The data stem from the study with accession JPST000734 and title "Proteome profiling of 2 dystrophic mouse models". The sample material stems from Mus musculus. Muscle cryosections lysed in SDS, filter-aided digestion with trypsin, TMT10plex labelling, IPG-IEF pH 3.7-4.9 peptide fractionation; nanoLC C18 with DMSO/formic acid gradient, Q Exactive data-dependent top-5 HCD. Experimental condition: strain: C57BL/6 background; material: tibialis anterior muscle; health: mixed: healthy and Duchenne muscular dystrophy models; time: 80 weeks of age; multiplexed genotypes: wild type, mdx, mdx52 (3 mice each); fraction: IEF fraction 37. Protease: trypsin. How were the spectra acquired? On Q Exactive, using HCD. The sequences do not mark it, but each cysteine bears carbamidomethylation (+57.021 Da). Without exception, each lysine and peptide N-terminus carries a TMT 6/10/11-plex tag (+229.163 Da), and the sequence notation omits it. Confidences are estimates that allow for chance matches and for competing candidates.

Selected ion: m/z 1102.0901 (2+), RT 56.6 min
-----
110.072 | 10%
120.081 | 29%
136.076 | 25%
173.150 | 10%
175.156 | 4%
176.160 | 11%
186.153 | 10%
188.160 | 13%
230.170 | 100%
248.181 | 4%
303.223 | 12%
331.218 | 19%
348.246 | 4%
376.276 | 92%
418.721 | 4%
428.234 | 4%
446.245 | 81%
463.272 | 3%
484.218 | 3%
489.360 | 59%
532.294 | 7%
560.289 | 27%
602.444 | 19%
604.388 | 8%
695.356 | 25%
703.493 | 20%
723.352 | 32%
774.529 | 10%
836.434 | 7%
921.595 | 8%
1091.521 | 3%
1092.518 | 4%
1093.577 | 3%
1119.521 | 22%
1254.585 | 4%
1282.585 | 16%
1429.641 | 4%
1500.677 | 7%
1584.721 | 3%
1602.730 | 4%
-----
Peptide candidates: {"TDNYIN[Ammonia-loss]GEYFATIIK": "70%"}
Identified fragments:
-----
110.072 | 10% none
120.081 | 29% immonium F
136.076 | 25% immonium Y
173.150 | 10% none
175.156 | 4% none
176.160 | 11% none
186.153 | 10% none
188.160 | 13% none
230.170 | 100% cleaved tag
248.181 | 4% none
303.223 | 12% a(1)+
331.218 | 19% b(1)+
348.246 | 4% none
376.276 | 92% y(1)+
418.721 | 4% none
428.234 | 4% b(2)-H2O+
446.245 | 81% b(2)+
463.272 | 3% none
484.218 | 3% none
489.360 | 59% y(2)+
532.294 | 7% a(3)+
560.289 | 27% b(3)+
602.444 | 19% y(3)+
604.388 | 8% none
695.356 | 25% a(4)+
703.493 | 20% y(4)+
723.352 | 32% b(4)+
774.529 | 10% y(5)+
836.434 | 7% b(5)+
921.595 | 8% y(6)+
1091.521 | 3% a(8)+
1092.518 | 4% a(8)+ isotope
1093.577 | 3% prec-NH3++
1119.521 | 22% b(8)+
1254.585 | 4% a(9)+
1282.585 | 16% b(9)+
1429.641 | 4% b(10)+
1500.677 | 7% b(11)+
1584.721 | 3% b(12)-NH3+
1602.730 | 4% none
-----